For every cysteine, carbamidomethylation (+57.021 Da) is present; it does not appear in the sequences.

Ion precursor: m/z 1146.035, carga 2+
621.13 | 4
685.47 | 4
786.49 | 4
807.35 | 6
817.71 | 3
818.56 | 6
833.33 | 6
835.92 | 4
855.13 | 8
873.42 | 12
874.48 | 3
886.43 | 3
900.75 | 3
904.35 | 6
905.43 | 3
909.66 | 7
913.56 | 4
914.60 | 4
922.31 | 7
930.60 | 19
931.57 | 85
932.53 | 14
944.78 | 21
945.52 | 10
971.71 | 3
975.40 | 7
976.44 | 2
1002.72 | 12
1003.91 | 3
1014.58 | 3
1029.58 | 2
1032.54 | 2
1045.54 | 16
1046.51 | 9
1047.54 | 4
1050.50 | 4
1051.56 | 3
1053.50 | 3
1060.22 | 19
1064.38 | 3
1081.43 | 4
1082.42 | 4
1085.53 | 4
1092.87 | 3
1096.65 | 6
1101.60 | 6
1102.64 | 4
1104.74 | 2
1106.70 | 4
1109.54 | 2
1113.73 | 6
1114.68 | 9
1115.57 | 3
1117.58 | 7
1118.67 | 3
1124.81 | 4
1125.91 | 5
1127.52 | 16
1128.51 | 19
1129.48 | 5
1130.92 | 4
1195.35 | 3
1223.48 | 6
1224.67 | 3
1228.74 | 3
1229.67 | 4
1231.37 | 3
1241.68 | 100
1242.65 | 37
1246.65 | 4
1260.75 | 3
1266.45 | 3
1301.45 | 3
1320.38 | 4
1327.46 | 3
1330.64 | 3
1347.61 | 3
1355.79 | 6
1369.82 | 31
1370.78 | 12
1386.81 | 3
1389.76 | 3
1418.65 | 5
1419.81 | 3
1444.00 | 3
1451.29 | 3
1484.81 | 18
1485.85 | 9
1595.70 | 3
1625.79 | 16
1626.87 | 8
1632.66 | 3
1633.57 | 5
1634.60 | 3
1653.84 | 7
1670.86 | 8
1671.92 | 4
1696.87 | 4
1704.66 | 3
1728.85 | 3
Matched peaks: 786.49 is y8; 873.42 is y9 +S; 1045.54 is y11 +TA; 1241.68 is y13 +PV; 1369.82 is y14 +K; 1484.81 is y15 +D; 1670.86 is y16 +W; 1002.72 is y19++ +DAF; 1060.22 is y20++ +D; 621.13 is b6; 807.35 is b7 +W; 922.31 is b8 +D; 1050.50 is b9 +K; 1246.65 is b11 +PV; 1347.61 is b12 +T; 1418.65 is b13 +A; 1127.52 is y12-NH3; 1653.84 is y16-NH3; 904.35 is b8-H2O; 1330.64 is b12-NH3; 874.48 is y9 iso1; 905.43 is b8-H2O iso1; 1046.51 is y11 iso1; 1051.56 is b9 iso1; 1242.65 is y13 iso1; 1370.78 is y14 iso1; 1419.81 is b13 iso1; 1485.85 is y15 iso1; 1671.92 is y16 iso1
ID: GDDDAFWDKPVTASAQQAAAAR
Est. probability: 0.99
Close rivals: n/a
Chemical formula: C98H147N29O35
Calculated monoisotopic mass: 2290.0614 Da
Matched intensity: 45%
Bonds covered: 10 of 21
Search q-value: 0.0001
Source protein: WH1 domain-containing protein (CHLRE_07g339250v5, A0A2K3DKF3)
Residues: 175-196
Protein's organism: Chlamydomonas reinhardtii

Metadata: The sample material stems from Chlamydomonas reinhardtii. Digestion was done with trypsin. Ion dissociation was performed by CID. The fragment scans are low resolution (about ±0.5 m/z).